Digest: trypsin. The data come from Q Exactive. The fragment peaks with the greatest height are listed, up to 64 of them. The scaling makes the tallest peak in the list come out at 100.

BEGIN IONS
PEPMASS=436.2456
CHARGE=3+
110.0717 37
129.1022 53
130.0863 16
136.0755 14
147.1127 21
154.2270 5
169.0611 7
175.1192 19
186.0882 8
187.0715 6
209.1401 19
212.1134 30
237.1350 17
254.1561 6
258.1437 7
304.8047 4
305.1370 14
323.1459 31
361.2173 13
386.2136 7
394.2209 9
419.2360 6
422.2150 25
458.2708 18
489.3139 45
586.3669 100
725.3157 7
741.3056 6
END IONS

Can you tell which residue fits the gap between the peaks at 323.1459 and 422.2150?
The observed gap, 99.0691, agrees with the residue mass of valine (V), 99.0684.

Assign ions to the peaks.
147.11 y1 | 489.31 y4 | 586.37 y5 | 186.09 b2 | 323.15 b3 | 422.22 b4 | 129.10 y1-H2O | 130.09 y1-NH3 | 169.06 b2-NH3 | 305.14 b3-H2O | 394.22 a4 | 187.07 internal AD | 209.14 internal HV-CO | 237.14 internal HV | 110.07 H immonium

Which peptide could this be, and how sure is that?
GQHVIADPSVRK 99%

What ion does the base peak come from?
m/z 586.3669 corresponds to y5, i.e. the last 5 residues (PSVRK), charge 1+.

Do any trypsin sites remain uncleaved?
1; cleavage was missed after R11.

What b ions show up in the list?
b2, b3 and b4.

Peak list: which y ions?
y1, y4 and y5.